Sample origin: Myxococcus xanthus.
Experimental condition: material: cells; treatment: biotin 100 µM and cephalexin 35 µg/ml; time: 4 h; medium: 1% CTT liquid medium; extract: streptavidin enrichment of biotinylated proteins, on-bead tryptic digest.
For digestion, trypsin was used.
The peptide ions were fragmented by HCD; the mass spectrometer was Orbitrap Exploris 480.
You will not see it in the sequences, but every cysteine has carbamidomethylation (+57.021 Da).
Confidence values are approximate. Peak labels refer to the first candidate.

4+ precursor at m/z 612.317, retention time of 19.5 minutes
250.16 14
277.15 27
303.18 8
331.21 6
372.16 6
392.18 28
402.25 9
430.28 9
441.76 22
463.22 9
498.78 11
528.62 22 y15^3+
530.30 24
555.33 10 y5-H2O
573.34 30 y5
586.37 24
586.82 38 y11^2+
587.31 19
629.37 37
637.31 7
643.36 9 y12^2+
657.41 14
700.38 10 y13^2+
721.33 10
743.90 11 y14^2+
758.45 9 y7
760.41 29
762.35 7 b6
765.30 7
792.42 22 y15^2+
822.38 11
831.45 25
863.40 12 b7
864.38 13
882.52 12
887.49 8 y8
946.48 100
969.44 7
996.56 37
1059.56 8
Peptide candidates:
1. LKEMMETPSNIGEVEGKPVTTR | 90%
Mods: none
Molecular formula: C103H176N28O36S2
Theoretical neutral mass: 2445.2243 Da
Bonds covered: 9 of 21
Protein: DNA polymerase III subunit alpha (dnaE, A0A7Y4IM99)
Species: Myxococcus xanthus
Observed mass: 2445.239 Da
Order taken from the database: L1-E6, G12-V14, G16-K17, P18-R22
Probable co-eluting peptide: YLDAMVQVQR, charge 2, m/z 611.82; its peaks: b2 (277.15) | y2 (303.18) | b3 (392.18) | y3 (402.25) | b4 (463.22) | y4 (530.30) | y5 (629.37) | y6 (760.41) | y7 (831.45) | y8 (946.48) | y9 (1059.56)